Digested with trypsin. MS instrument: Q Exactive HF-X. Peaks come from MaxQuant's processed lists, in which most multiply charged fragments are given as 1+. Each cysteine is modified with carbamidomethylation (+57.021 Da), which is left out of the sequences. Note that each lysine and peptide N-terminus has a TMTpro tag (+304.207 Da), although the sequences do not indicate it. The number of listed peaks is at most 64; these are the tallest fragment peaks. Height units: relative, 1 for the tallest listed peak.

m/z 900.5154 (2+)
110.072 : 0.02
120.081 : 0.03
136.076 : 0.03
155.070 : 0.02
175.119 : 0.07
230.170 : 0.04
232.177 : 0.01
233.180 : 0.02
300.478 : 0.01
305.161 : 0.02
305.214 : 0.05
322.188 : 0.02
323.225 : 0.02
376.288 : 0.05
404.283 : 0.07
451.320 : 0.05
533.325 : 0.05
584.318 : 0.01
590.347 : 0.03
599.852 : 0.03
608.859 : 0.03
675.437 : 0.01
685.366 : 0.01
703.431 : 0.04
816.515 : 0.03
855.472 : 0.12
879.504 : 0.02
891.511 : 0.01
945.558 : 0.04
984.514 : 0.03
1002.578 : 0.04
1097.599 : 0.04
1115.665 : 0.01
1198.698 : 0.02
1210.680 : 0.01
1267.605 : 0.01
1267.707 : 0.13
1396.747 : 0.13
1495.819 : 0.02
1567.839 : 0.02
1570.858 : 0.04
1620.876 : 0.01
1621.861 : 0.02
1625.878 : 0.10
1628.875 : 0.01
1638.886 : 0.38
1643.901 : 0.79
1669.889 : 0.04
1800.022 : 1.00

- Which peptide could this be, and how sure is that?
  - VEGLLEGLTYVFR: near certain

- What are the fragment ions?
  175.119	y1
322.188	y2
584.318	y4
685.366	y5
855.472	y7
984.514	y8
1097.599	y9
1210.680	y10
1267.707	y11
1396.747	y12
404.283	b1
533.325	b2
590.347	b3
703.431	b4
816.515	b5
945.558	b6
1002.578	b7
1115.665	b8
305.161	y2-NH3
1198.698	b9-H2O
376.288	a1
675.437	a4
891.511	prec-H2O++
1800.022	prec
120.081	imm(F)
136.076	imm(Y)
305.214	tag ion

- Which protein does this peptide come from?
  Titin (TTN, A0A9F5I8Y1), residues 14259 to 14271.

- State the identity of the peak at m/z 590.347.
  Peak at m/z 590.347, assigned b3: the first 3 residues (VEG), charge 1+.